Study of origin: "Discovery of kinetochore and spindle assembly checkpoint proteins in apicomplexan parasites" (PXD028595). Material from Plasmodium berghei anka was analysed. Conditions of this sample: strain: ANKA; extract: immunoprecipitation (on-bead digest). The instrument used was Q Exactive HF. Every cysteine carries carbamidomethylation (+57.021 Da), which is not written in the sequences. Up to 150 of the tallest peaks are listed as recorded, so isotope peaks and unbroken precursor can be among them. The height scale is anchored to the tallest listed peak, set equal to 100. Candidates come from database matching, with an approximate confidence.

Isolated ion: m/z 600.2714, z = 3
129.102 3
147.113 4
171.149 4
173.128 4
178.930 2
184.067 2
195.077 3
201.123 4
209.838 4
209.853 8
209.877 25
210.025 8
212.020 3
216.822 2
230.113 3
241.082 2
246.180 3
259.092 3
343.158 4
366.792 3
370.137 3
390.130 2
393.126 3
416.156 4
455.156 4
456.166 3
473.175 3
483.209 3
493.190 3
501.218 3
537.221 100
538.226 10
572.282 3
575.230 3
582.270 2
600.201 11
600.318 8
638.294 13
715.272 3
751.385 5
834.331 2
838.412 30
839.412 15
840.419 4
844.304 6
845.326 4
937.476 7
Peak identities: 147.113: y1 | 246.180: y2 | 638.294: y5 | 751.385: y6 | 838.412: y7 | 937.476: y8 | 259.092: b2 | 390.130: b3 | 129.102: y1-H2O | 582.270: y10-NH3²⁺ | 241.082: b2-H2O | 473.175: b4-H2O | 715.272: b6-H2O | 844.304: b7-H2O | 343.158: internal-NEV | 393.126: internal-TCM | 839.412: y7+i | 840.419: y7+2i
Candidates, best first:
- EEMTQNEVSITCMVK (almost certain)
Molecular formula: C72H123N19O28S3 | Mass error: -1.3 ppm | Order not shown by the fragments: T4-E7, T11-M13